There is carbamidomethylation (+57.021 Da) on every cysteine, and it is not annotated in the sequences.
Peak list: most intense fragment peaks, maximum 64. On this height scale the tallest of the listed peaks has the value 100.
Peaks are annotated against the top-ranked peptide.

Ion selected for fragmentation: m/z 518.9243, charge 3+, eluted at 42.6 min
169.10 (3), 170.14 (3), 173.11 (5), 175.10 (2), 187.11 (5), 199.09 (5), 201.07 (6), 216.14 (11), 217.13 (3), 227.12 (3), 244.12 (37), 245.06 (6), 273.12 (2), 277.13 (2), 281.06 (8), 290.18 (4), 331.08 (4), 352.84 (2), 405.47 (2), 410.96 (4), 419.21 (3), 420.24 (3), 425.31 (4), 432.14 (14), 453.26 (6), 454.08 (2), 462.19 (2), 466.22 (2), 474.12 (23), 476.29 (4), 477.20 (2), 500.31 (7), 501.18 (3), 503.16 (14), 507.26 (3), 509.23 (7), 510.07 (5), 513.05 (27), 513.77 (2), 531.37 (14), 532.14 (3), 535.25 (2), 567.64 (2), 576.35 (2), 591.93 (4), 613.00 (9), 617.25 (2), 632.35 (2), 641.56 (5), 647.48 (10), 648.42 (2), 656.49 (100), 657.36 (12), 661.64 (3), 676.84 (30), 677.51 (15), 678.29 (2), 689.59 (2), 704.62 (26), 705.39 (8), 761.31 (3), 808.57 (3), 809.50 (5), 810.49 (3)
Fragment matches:
- 216.14: a2
- 244.12: b2
- 331.08: b3
- 453.26: y8^2+
- 503.16: y9^2+
- 531.37: y4 or y10^2+
- 613.00: y11^2+
- 647.48: y12-18^2+
- 656.49: y12^2+
- 704.62: b13^2+
Candidate peptides:
1. GWSYGVGMSVRPMK	0.90
Formula: C69H107N19O18S2 | Calculated mass: 1553.7483 Da | Error: +1.8 ppm

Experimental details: Organism of origin: Cutibacterium granulosum DSM 20700. The proteins were cleaved with trypsin. Acquisition details: instrument Orbitrap Fusion Lumos, fragmentation CID. Fragments were measured at unit resolution, so match them within 0.5 m/z.